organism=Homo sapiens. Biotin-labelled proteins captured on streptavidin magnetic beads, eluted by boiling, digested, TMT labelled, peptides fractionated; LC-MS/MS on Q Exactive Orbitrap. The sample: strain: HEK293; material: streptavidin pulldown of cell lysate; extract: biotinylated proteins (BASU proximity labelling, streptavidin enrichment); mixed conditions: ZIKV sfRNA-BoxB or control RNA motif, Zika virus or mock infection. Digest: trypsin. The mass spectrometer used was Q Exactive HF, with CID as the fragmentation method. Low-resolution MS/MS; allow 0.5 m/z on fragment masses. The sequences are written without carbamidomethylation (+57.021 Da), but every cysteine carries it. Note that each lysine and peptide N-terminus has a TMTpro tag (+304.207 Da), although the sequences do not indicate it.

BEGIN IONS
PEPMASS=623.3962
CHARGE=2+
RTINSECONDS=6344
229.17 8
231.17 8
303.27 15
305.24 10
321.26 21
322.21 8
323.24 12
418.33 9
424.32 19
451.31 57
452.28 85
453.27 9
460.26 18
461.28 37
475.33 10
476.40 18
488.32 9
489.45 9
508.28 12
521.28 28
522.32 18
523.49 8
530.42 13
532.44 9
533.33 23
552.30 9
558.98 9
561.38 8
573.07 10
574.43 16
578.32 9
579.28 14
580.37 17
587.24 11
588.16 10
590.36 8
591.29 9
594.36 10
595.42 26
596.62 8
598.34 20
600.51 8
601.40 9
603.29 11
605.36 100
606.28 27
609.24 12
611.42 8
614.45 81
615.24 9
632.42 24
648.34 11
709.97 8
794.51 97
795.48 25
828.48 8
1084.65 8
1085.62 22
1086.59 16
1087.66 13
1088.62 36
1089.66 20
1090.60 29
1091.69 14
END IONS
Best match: LVDINLVR - very weak, 35%
Measured neutral mass: 1244.778 Da
Interpreted peaks:
* 632.42 = b3
* 418.33 = b1
* 828.48 = y7